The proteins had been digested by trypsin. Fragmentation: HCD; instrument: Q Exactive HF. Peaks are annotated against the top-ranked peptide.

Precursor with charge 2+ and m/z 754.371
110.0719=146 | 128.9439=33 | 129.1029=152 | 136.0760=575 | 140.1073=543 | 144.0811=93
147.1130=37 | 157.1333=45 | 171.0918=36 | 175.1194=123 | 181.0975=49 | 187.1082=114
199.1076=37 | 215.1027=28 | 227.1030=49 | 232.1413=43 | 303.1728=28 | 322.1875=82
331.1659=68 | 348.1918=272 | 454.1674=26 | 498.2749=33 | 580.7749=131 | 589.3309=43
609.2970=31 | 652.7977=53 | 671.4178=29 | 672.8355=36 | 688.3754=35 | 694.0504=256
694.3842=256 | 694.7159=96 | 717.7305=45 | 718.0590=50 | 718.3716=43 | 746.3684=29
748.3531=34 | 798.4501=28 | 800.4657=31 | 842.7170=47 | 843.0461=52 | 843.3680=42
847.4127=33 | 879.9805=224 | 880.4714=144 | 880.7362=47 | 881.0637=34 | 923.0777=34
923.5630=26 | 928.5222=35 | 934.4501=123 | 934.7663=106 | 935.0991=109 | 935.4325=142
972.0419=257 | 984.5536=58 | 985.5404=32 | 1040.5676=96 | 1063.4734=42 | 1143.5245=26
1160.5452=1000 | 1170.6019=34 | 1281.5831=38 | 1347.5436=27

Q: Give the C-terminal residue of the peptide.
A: R, that is, arginine.

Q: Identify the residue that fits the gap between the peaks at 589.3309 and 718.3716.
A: gap=129.0407; residue=glutamate (E); residue mass=129.0426

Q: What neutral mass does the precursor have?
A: 1506.727 Da, which is the difference m/z − 1.00728 multiplied by 2.

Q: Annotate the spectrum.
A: y(1) +R 175.1194; y(5) 589.3309; y(6) +E 718.3716; y(7) +E 847.4127; y(8) +S 934.4501; y(10) +PE 1160.5452; y(10)(2+) 580.7749; y(11)(2+) +K[Propionyl] 672.8355; b(2) +YK[Propionyl] 348.1918; y(10)-NH3 1143.5245; b(2)-NH3 331.1659; immonium Y 136.0760

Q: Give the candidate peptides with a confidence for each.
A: YK[Propionyl]PESEELTAER, fairly high

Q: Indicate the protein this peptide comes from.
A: Protein disulfide-isomerase (P4HB, P07237), residues 327 to 338.

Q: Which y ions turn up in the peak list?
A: y1, y5, y6, y7, y8, y10 and y11.

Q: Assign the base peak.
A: The peak at m/z 1160.5452 is y(10): the last 10 residues (PESEELTAER), charge 1+.